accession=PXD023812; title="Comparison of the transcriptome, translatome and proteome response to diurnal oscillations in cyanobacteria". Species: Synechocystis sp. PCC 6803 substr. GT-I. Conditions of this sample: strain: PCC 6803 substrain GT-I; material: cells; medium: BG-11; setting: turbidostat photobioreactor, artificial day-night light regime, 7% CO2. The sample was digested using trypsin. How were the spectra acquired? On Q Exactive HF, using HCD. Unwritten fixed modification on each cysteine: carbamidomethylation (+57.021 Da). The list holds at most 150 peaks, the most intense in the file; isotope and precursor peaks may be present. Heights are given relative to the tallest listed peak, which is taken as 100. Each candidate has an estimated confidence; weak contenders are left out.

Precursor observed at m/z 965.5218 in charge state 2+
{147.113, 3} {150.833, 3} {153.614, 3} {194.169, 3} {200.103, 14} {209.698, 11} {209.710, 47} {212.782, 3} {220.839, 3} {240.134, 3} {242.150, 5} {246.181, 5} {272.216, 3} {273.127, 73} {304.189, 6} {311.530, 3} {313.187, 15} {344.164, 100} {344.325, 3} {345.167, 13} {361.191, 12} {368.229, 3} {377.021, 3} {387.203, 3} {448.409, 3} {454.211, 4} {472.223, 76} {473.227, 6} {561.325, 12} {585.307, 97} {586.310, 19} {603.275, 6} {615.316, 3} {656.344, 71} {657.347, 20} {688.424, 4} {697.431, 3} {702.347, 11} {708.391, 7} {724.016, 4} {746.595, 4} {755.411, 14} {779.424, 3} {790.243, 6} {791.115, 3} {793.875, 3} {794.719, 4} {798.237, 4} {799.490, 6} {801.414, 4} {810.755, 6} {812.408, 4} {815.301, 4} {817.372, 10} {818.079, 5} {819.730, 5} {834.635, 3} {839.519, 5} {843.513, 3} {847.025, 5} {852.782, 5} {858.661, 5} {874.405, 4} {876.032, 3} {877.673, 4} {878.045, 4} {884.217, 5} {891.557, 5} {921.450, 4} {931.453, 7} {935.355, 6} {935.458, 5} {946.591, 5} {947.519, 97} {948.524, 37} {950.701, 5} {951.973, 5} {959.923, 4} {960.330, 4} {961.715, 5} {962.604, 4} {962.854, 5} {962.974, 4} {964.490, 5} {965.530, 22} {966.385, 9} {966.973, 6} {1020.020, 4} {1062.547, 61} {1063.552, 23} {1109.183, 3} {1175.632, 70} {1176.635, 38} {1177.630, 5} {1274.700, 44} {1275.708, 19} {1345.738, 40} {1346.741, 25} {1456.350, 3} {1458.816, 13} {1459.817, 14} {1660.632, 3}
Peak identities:
y1 147.113
y2 246.181
y5 561.325
y6 708.391
y7 779.424
y9 947.519
y10 1062.547
y11 1175.632
y12 1274.700
y13 1345.738
y14 1458.816
b2 273.127
b3 344.164
b4 472.223
b5 585.307
b6 656.344
b7 755.411
b4-H2O 454.211
internal AQ 200.103
internal PAA 240.134
internal QL 242.150
internal LAQ 313.187
internal PAAF 387.203
internal PAAFSE 603.275
b3 isotope 345.167
b4 isotope 473.227
b5 isotope 586.310
b6 isotope 657.347
y9 isotope 948.524
y10 isotope 1063.552
y11 isotope 1176.635
y11 2nd isotope 1177.630
y12 isotope 1275.708
y13 isotope 1346.741
y14 isotope 1459.817
Hits:
- [Formyl]-MLAQLAVLDPAAFSEVVK - 90%
PTMs: formylation on the N-terminus | Mass error: +0.5 ppm | Cleavages seen: 13 of 17 | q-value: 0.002 | Protein match: Large ribosomal subunit protein bL20 (rplT, P48957) | Organism: Synechocystis sp. | Precursor neutral mass: 1929.029 Da